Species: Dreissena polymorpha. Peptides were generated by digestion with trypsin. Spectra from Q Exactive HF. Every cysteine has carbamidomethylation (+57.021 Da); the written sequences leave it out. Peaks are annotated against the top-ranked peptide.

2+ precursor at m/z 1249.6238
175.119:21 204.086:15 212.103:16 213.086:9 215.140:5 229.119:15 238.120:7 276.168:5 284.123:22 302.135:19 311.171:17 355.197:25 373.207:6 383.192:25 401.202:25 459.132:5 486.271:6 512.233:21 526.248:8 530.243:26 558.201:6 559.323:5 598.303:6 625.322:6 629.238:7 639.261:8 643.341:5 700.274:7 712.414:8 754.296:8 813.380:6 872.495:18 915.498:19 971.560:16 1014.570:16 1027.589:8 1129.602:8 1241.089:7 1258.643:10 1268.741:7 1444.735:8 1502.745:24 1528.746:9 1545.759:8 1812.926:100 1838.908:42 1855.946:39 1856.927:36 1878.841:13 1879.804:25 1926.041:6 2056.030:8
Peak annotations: y1 175.12, y4 559.32, y8 915.50, y9 1014.57, y10 1129.60, y11 1258.64, y12 1444.74, y13 1545.76, y16 1855.95, b3 302.14, b4 401.20, b5 530.24, b6 643.34, y13-NH3 1528.75, y16-NH3 1838.91, b2-H2O 213.09, b3-H2O 284.12, b4-H2O 383.19, b5-H2O 512.23, b6-H2O 625.32, a4 373.21, int PN 212.10, int VE 229.12, int PNV 311.17
Candidate: ETAVEIPNVTWEDVGGLENVK[+43.0058]R (80%); else anything else (20%)